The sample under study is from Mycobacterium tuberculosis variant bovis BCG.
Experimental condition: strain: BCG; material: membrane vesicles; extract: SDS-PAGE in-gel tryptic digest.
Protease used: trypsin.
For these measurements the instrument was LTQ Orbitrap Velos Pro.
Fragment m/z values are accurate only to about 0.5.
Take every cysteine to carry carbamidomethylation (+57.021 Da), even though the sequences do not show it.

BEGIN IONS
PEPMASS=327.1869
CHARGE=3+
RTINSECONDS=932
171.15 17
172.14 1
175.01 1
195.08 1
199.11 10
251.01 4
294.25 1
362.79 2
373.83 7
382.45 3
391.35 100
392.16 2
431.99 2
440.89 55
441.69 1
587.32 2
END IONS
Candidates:
1) VVGHGQNIR: 99%
Chemical formula: C41H70N16O12
Backbone bonds with an ion: 4 of 8
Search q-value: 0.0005
Protein: Glutamine synthetase (glnA4, A0A045IFV7)
Protein's organism: Mycobacterium tuberculosis
Precursor neutral mass: 978.539 Da
Fragment annotation: 587.32 y5; 362.79 y6++; 391.35 y7++; 440.89 y8++; 199.11 b2; 171.15 a2